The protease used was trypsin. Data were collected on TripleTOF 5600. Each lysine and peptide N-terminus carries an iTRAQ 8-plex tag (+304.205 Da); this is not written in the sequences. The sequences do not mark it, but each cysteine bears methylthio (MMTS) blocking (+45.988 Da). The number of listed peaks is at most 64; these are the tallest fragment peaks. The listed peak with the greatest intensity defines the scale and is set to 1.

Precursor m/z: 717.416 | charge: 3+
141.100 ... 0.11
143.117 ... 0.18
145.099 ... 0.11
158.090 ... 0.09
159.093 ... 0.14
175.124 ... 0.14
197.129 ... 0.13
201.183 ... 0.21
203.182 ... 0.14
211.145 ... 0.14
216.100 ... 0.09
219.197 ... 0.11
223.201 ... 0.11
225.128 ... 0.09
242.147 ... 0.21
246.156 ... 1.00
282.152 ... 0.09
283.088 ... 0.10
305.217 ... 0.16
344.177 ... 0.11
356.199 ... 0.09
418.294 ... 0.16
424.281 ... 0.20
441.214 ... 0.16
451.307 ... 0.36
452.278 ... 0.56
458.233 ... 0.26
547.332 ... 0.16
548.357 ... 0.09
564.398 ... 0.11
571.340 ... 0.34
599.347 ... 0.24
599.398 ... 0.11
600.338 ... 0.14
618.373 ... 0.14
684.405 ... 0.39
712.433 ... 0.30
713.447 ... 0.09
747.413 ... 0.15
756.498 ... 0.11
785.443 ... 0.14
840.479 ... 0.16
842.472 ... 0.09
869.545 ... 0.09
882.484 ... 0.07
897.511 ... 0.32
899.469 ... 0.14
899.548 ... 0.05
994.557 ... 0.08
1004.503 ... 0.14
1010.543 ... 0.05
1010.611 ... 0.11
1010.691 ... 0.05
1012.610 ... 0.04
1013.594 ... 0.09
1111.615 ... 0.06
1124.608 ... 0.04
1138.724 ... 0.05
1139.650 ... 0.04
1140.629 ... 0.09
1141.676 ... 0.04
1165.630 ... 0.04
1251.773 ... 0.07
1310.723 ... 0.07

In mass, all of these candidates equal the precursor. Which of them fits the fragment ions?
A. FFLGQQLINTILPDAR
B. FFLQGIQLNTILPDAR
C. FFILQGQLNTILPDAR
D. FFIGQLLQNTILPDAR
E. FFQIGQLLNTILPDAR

Option B.

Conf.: 99%
Explained peaks:
246.156 → y2 +AR
458.233 → y4 +PD
684.405 → y6 +IL
785.443 → y7 +T
1140.629 → y10 +QLN
1310.723 → y12 +GI
452.278 → b1 +F
599.347 → b2 +F
712.433 → b3 +L
840.479 → b4 +Q
897.511 → b5 +G
1010.611 → b6 +I
158.090 → y1-NH3
441.214 → y4-NH3
882.484 → y8-NH3
994.557 → y9-H2O
424.281 → a1
211.145 → int. LP
242.147 → int. LQ